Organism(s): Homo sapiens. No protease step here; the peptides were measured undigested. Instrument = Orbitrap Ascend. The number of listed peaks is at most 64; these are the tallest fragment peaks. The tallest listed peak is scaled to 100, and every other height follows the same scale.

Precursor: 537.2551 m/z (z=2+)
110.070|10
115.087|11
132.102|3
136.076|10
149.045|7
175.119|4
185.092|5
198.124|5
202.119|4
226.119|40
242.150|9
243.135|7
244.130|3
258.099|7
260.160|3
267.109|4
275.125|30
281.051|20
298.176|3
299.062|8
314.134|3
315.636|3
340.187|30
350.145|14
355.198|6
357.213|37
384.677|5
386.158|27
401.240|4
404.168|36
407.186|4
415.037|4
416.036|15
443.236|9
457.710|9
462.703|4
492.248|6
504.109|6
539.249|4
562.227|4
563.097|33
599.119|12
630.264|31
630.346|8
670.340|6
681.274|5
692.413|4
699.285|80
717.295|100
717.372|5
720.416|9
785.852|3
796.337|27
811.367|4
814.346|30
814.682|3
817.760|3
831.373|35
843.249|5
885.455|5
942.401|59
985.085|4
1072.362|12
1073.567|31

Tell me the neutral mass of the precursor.
With 1.00728 as the proton mass, (m/z − 1.00728) × 2 = 1072.496 Da.

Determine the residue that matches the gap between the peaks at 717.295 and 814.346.
Between the peaks lies a gap of 97.051, matching proline (P), for which the residue mass is 97.053.

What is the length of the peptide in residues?
Residue count: 9.

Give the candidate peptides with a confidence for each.
HHEPESPQL (99%)

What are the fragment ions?
132.10 [y1+] | 260.16 [y2+] | 357.21 [y3+] | 670.34 [y6+] | 275.13 [b2+] | 404.17 [b3+] | 630.26 [b5+] | 315.64 [b5++] | 717.30 [b6+] | 814.35 [b7+] | 942.40 [b8+] | 242.15 [y2-H2O+] | 243.14 [y2-NH3+] | 340.19 [y3-NH3+] | 386.16 [b3-H2O+] | 699.29 [b6-H2O+] | 350.15 [b6-H2O++] | 796.34 [b7-H2O+] | 462.70 [b8-H2O++] | 185.09 [int SP] | 198.12 [int PQ-CO] | 226.12 [int PQ] | 267.11 [int HE] | 314.13 [int PES] | 539.25 [int PESPQ] | 110.07 [immonium H]

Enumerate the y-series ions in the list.
y1, y2, y3 and y6.

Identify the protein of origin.
Brefeldin A-inhibited guanine nucleotide-exchange protein 1 (ARFGEF1, Q9Y6D6), residues 238 to 246.

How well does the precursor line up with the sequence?
Theoretical m/z 537.2542; mass error +1.7 ppm.